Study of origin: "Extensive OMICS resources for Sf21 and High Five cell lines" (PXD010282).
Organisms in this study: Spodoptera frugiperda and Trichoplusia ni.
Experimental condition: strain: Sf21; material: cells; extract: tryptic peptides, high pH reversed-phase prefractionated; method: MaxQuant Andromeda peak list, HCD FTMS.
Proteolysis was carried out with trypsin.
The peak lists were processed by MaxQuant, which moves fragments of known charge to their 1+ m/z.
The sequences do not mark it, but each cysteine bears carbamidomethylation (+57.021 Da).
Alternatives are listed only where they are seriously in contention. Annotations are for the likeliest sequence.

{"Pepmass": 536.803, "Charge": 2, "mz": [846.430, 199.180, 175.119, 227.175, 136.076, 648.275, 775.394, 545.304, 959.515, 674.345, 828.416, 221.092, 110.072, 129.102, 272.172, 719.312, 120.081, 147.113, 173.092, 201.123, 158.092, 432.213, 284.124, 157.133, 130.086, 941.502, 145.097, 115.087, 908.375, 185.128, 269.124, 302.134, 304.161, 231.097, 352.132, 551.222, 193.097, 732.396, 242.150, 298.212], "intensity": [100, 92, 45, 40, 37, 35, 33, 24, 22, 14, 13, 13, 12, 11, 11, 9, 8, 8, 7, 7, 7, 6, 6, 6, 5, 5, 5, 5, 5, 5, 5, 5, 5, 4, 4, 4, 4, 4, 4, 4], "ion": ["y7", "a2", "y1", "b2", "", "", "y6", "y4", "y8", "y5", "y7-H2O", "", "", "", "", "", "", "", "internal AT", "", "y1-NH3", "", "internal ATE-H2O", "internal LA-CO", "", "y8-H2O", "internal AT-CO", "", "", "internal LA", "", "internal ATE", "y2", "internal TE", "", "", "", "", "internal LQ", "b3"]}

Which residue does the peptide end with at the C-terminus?
Arginine, R.

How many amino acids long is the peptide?
9 residues in total.

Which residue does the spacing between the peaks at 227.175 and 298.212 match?
The gap comes to 71.037. The residue that fits is alanine (A), residue mass 71.037.

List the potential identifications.
ILATELQER (confidence 0.99)

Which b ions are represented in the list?
b2 and b3.

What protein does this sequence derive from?
Protein canopy homolog 4 (LOC118262846, A0A9R0CVD5, Spodoptera frugiperda), residues 43 to 51.